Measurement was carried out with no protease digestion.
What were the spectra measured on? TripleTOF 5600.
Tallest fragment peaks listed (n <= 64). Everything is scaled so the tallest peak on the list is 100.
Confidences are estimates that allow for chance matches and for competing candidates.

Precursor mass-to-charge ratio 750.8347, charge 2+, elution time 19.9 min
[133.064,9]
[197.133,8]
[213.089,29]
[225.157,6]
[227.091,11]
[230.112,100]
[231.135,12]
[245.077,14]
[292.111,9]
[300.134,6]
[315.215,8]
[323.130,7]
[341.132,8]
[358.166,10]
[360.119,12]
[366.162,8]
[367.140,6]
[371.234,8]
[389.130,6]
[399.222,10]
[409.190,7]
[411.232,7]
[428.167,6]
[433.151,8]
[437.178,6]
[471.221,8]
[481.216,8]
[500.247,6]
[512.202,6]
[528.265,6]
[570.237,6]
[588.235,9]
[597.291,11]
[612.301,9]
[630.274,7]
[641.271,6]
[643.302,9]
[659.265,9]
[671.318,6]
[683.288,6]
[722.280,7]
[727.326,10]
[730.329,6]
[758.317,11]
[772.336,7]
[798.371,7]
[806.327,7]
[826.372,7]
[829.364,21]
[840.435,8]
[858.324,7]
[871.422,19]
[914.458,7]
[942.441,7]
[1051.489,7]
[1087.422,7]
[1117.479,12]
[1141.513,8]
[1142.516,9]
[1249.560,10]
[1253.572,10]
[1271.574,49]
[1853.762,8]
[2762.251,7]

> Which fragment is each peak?
230.112 (y2), 1271.574 (b12), 213.089 (y2-NH3), 871.422 (b8), 245.077 (int DE), 1253.572 (b12-H2O), 399.222 (b4), 358.166 (int IDE), 1142.516 (b11), 133.064 (y1), 643.302 (b6), 371.234 (a4), 942.441 (b9), 914.458 (a9), 772.336 (b7), 630.274 (y6), 528.265 (b5)

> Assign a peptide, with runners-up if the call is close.
LGIDEDEVAAEEPN
Estimated probability: 0.90

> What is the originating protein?
Heat shock protein HSP 90-beta (HSP90AB1, P08238), residues 688 to 701.